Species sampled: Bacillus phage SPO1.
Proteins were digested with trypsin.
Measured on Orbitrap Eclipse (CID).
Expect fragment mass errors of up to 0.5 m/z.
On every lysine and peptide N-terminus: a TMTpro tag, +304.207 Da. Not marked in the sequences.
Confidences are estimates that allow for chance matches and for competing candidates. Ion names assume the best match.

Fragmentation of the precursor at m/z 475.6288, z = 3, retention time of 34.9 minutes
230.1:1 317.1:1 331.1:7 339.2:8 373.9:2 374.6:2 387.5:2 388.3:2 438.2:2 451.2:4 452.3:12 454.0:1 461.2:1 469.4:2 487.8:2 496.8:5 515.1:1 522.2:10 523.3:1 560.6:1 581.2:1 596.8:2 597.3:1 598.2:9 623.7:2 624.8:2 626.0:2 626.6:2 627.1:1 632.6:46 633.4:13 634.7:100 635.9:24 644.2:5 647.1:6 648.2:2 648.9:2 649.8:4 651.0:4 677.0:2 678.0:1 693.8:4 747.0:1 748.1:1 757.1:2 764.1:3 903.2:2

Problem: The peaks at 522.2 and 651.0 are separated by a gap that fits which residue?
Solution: Observed difference: 128.8. Matching residue: glutamate (E). Residue mass: 129.0.

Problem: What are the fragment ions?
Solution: [(331.1, "b3^2"), (387.5, "b4^2"), (451.2, "y1"), (452.3, "b5^2"), (487.8, "b6^2"), (522.2, "y2"), (523.3, "y2 13C"), (633.4, "a3 or y3-H2O"), (644.2, "b3-NH3"), (651.0, "y3"), (764.1, "y4")]

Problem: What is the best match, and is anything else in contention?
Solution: RAEIEAK (0.98)